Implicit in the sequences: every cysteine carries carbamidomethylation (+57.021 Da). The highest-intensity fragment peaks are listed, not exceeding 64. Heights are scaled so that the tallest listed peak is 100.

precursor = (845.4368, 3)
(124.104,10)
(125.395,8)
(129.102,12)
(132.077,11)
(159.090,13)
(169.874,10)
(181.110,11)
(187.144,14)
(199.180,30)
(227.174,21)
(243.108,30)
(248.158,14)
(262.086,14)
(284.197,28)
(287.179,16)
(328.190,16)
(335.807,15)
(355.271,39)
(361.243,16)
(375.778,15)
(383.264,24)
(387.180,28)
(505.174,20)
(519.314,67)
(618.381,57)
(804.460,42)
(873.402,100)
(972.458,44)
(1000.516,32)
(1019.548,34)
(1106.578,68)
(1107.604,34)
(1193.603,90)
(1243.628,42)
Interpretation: LLGVLNM[Oxidation]NEVNQSSNTWVGTLTK
Confidence: 99%
Modifications: oxidation on M7; Chemical formula: C109H180N30O37S; Mass error: +1.6 ppm; Share of listed intensity explained: 62%; Neutral mass: 2533.289 Da; Stretches of unproven order: L5-E9, V10-Q12, N15-T16, G19-T20, T22-K23
Assigned peaks:
129.102 y1-H2O+
159.090 W immonium
199.180 a2+
227.174 b2+
243.108 internal NQ
248.158 y2+
262.086 internal NM[Oxidation]
284.197 b3+
355.271 a4+
361.243 y3+
383.264 b4+
519.314 y5+
618.381 y6+
804.460 y7+
1000.516 b9+
1019.548 y9+
1106.578 y10+
1193.603 y11+

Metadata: Sample source (organism): Staphylococcus aureus. Proteins were subjected to digestion with trypsin. MS/MS acquired on Orbitrap Fusion Lumos.